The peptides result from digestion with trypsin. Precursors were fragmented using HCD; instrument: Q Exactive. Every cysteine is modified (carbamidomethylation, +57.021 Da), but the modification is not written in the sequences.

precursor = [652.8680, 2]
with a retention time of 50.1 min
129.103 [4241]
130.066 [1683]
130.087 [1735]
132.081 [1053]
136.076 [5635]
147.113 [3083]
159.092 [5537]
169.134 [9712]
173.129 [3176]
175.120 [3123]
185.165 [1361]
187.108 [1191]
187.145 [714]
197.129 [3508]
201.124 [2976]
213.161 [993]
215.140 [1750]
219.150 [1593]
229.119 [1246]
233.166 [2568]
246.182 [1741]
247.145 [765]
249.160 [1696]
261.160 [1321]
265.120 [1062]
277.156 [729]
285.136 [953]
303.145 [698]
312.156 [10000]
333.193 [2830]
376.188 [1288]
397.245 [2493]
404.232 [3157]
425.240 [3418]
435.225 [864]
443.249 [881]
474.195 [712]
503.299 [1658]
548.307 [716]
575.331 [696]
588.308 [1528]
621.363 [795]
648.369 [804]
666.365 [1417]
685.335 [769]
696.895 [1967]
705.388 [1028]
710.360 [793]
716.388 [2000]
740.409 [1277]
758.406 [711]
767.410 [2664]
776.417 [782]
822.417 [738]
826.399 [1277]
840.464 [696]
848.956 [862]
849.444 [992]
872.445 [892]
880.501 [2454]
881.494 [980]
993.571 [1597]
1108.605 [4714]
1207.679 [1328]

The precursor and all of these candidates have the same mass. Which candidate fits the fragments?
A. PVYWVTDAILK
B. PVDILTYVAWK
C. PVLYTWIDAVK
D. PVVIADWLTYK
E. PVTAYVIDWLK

Option B: PVDILTYVAWK.

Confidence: 99%
Interpreted peaks:
129.103 → y1-18
130.087 → y1-17
136.076 → Imm-Y
147.113 → y1
159.092 → Imm-W
169.134 → a2
187.145 → int. LT-28
197.129 → b2
201.124 → int. DI-28
215.140 → int. LT
229.119 → int. DI
265.120 → int. TY
312.156 → b3
333.193 → y2
397.245 → a4
404.232 → y3
425.240 → b4
435.225 → int. TYVA
443.249 → int. DILT
503.299 → y4
621.363 → b6-18
666.365 → y5
767.410 → y6
880.501 → y7
993.571 → y8
1108.605 → y9
1207.679 → y10